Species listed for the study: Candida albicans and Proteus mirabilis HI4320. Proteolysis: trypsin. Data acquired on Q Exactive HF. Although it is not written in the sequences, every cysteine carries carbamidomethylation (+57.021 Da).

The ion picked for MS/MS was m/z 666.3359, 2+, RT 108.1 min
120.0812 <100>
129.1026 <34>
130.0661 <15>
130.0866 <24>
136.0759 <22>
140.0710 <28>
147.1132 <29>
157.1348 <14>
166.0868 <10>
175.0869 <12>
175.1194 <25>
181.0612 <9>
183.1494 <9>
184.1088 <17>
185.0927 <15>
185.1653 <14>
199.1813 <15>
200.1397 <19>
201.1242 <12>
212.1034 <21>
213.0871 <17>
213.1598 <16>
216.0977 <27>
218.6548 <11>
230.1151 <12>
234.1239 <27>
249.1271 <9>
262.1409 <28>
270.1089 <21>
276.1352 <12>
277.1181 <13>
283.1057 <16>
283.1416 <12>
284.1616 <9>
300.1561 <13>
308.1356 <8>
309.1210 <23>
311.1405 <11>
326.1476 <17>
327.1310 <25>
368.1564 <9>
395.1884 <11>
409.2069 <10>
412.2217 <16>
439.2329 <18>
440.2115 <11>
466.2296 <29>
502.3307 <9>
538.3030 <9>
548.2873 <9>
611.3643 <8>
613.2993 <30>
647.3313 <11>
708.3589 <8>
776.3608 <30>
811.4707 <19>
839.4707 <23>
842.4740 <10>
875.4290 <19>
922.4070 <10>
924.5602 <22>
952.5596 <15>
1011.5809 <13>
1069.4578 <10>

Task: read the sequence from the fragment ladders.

Converting the precursor at m/z 666.3359 (2+) to neutral mass gives 1330.657 Da.

y ions, from the C-terminus, starting at water plus a proton (19.018):
y1 147.1132: +128.0954 = K
y2 262.1409: +115.0277 = D
y3 409.2069: +147.0660 = F
y4 466.2296: +57.0227 = G
y5 613.2993: +147.0697 = F
y6 776.3608: +163.0615 = Y
y7 875.4290: +99.0682 = V
Going from the last y ion to the whole peptide (MH+): 456.24 = a gap, not read here

So far the sequence reads <456.24>VYFGFDK, with masses in place of the unread parts.

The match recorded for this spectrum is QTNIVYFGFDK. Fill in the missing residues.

456.24: QTNI, 456.233 by calculation
Peptide mass: 1330.656 Da (calculated).

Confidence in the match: confident
Marked peaks:
147.1132,y1
262.1409,y2
409.2069,y3
466.2296,y4
613.2993,y5
776.3608,y6
875.4290,y7
230.1151,b2
129.1026,y1-H2O
130.0866,y1-NH3
212.1034,b2-H2O
213.0871,b2-NH3
326.1476,b3-H2O
327.1310,b3-NH3
439.2329,b4-H2O
440.2115,b4-NH3
538.3030,b5-H2O
120.0812,Imm-F
136.0759,Imm-Y